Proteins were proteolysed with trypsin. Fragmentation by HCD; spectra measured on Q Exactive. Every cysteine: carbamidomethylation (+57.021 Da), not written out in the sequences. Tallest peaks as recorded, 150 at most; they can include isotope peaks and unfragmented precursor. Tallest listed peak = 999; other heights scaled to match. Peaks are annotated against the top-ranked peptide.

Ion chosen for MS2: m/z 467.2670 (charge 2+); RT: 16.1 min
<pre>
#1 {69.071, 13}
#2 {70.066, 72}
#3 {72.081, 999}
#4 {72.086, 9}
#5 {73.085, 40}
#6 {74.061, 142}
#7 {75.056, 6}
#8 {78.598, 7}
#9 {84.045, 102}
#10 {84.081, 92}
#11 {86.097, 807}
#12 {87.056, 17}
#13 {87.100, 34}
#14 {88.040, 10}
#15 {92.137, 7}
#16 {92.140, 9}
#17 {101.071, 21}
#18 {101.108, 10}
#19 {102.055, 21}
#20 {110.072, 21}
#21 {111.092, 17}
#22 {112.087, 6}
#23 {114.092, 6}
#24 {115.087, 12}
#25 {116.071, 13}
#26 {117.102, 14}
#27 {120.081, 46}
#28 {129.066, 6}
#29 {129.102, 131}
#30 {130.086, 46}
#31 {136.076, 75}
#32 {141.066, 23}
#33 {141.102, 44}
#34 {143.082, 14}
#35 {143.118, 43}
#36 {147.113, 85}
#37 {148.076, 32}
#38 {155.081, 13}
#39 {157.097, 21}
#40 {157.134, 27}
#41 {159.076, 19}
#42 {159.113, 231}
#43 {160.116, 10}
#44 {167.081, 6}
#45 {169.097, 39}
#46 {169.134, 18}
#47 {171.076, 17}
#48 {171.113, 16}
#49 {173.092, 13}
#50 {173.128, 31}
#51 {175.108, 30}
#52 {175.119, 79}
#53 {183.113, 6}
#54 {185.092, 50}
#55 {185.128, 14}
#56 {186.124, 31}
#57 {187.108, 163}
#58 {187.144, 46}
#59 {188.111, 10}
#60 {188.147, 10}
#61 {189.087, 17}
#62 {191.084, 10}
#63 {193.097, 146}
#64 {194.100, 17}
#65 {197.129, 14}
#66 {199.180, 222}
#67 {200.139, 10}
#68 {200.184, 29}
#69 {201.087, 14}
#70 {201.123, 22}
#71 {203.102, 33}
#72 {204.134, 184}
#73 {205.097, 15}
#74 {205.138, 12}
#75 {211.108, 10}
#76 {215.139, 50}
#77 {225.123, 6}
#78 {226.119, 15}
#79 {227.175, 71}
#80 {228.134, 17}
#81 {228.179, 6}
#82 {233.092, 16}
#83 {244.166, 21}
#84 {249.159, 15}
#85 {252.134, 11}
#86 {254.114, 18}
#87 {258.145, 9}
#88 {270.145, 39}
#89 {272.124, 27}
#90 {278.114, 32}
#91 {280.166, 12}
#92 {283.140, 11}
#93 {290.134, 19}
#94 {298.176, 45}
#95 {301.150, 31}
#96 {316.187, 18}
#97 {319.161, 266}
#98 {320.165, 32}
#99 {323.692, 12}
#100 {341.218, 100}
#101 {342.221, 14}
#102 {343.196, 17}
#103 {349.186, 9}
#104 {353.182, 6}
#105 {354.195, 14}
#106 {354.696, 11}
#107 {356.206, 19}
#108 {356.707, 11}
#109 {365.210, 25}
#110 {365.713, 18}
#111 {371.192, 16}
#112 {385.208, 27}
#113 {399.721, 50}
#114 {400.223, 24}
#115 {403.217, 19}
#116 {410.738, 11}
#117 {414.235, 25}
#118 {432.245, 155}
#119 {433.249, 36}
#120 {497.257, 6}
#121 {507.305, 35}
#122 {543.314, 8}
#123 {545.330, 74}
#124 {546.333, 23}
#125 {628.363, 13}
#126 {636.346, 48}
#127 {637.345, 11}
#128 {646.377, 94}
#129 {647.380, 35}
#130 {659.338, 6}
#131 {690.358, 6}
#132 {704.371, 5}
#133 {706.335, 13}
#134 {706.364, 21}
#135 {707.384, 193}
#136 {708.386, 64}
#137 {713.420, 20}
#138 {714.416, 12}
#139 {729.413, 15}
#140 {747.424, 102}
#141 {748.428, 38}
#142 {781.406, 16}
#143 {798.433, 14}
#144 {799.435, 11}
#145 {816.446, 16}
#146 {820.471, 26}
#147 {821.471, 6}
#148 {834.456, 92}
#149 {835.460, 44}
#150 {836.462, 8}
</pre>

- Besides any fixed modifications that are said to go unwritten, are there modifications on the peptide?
  Yes, it carries deamidation on N7.

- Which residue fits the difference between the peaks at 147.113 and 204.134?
  The distance between the peaks is 57.021, which fits the residue mass of glycine (G), 57.021.

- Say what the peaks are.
  y1 +K	147.11
y2 +G	204.13
y3 +N(deam)	319.16
y4 +I	432.25
y5 +I	545.33
y6 +T	646.38
y6^2	323.69
y7 +T	747.42
y8 +S	834.46
b2 +VS	187.11
y1-H2O	129.10
y1-NH3	130.09
y2-H2O	186.12
y3-H2O	301.15
y4-H2O	414.24
y6-H2O	628.36
y7-H2O	729.41
y7-H2O^2	365.21
y8-H2O	816.45
b2-H2O	169.10
b3-H2O	270.15
b4-H2O	371.19
a2	159.11
int ST-H2O	171.08
int TT-CO	175.11
int TT-H2O	185.09
int TI-CO	187.14
int ST	189.09
int TI-H2O	197.13
int II-CO	199.18
int TT	203.10
int TI	215.14
int II	227.18
int STT-H2O	272.12
int STT	290.13
int TTI-H2O	298.18
int TTI	316.19
int STTI	403.22
immonium V	72.08
immonium T	74.06
immonium K-NH3	84.08
immonium L/I	86.10
immonium K	101.11
immonium V iso1	73.09
immonium L/I iso1	87.10
a2 iso1	160.12
b2 iso1	188.11
int TI-CO iso1	188.15
int II-CO iso1	200.18
y2 iso1	205.14
int II iso1	228.18
y3 iso1	320.17
y7-H2O^2 iso1	365.71
y4 iso1	433.25
y5 iso1	546.33
y6 iso1	647.38
y7 iso1	748.43
y8 iso1	835.46
y8 iso2	836.46

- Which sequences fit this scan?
  VSTTIIN(deam)GK [very strong, 99%]